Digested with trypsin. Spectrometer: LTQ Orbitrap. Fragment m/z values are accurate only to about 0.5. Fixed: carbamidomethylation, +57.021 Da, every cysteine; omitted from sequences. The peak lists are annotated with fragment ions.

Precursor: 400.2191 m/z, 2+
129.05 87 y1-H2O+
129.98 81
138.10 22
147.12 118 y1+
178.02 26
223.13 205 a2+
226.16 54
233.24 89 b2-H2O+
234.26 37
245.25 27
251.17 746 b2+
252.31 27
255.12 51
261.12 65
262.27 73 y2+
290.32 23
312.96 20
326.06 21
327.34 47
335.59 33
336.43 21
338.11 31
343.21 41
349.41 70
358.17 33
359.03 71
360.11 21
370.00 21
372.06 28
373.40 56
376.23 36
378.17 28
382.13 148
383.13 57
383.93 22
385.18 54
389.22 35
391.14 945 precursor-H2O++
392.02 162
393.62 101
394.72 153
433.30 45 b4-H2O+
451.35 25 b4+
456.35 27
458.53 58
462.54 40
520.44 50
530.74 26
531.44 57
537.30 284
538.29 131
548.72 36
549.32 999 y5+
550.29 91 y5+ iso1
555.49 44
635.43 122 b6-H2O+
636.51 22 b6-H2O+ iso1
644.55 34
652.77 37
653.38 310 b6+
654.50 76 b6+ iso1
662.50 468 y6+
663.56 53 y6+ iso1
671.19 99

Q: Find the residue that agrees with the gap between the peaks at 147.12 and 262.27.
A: The match is aspartate (D): gap 115.15, residue mass 115.03.

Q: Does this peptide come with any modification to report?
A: No, none to report.

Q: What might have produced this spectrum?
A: HLSLSDK
How sure: 0.99
Competing matches: none found

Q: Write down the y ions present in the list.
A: y1, y2, y5 and y6.

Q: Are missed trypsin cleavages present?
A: No, none.

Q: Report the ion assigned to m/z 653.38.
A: Identity of m/z 653.38: b6+ - the first 6 residues (HLSLSD), charge 1+.

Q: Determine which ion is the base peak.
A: m/z 549.32 = y5+; the last 5 residues (SLSDK), charge 1+.